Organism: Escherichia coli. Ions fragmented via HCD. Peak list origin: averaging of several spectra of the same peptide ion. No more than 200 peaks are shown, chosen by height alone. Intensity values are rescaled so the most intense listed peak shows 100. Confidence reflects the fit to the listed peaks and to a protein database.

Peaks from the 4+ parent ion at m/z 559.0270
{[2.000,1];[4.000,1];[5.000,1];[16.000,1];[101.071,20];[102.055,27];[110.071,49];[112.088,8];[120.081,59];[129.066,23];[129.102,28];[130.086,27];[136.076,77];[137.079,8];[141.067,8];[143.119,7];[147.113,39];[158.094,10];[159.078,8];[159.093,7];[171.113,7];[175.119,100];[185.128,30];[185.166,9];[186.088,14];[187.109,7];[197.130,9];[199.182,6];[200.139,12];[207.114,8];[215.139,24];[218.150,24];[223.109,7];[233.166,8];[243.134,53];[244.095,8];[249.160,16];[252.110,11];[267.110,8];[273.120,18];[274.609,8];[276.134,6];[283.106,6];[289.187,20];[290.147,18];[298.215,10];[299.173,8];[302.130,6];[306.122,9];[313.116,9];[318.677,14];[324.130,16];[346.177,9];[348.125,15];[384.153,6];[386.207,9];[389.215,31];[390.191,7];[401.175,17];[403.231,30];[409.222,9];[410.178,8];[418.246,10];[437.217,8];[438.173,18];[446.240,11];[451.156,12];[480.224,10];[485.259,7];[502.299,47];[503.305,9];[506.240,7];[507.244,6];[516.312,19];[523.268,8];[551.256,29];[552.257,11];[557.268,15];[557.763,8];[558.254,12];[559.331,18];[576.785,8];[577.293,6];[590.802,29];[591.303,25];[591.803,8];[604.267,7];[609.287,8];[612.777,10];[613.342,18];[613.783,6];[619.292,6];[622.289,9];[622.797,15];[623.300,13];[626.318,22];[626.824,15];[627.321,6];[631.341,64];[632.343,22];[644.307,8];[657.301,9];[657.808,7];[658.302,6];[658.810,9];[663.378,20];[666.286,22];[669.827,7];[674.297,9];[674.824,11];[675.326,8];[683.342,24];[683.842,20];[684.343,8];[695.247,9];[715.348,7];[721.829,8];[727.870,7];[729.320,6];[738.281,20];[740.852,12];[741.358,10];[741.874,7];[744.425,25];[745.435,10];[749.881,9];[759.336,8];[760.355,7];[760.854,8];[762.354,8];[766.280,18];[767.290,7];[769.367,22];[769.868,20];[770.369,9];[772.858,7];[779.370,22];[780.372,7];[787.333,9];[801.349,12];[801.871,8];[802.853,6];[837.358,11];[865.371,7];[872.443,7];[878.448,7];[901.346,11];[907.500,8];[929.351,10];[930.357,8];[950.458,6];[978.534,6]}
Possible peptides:
* LGEHNIDVLEGNEQFINAAK, carrying a sodium ion in place of a proton (+21.982 Da) at an undetermined site [confident, 99%]
What each peak is:
147.113,y1
218.150,y2
289.187,y3
403.231,y4
516.312,y5
663.378,y6
171.113,b2
437.217,b4
551.256,b5
276.134,b5(2+)
801.349,b7
401.175,b7(2+)
657.301,b12(2+)
721.829,b13(2+)
129.102,y1-H2O
130.086,y1-NH3
200.139,y2-H2O
386.207,y4-NH3
143.119,a2
409.222,a4
523.268,a5
299.173,int(INA)
306.122,int(GEH-H2O)
324.130,int(GEH)
389.215,int(QFI)
438.173,int(GEHN)
446.240,int(FINA)
101.071,imm Q
102.055,imm E
110.071,imm H
120.081,imm F
552.257,b5 isotope
657.808,b12(2+) isotope
658.302,b12(2+) 2nd isotope
658.810,b12(2+) 3rd isotope